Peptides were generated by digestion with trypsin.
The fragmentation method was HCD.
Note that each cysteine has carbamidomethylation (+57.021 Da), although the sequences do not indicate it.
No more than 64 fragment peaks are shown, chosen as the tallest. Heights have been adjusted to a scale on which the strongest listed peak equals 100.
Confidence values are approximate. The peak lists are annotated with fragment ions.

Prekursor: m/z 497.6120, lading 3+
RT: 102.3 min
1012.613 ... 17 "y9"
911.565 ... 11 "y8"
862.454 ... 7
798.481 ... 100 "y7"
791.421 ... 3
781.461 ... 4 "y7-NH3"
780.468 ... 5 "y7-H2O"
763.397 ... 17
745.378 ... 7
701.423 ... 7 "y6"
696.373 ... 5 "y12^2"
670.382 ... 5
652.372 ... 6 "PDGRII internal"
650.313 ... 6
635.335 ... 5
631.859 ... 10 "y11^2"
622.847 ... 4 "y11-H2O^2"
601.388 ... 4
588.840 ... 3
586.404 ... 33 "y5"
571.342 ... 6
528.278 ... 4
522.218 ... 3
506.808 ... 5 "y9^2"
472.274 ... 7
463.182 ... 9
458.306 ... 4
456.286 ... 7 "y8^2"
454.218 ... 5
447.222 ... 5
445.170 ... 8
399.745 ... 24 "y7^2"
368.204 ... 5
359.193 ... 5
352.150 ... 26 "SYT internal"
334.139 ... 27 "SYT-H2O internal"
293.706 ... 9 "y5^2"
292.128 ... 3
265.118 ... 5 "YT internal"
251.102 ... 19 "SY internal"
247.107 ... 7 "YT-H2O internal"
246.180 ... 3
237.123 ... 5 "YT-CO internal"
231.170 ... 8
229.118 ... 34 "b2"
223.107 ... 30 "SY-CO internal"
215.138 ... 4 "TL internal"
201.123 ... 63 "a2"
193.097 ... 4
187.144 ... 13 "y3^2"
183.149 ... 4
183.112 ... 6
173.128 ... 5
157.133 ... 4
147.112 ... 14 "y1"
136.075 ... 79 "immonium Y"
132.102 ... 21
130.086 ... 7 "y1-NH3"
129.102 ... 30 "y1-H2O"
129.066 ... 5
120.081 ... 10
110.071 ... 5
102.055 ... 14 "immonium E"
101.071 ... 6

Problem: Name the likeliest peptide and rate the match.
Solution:
1. VESYTLPDGRIIK [99%]

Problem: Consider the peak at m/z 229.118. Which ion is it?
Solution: The m/z 229.118 peak is b2, meaning the first 2 residues (VE), charge 1+.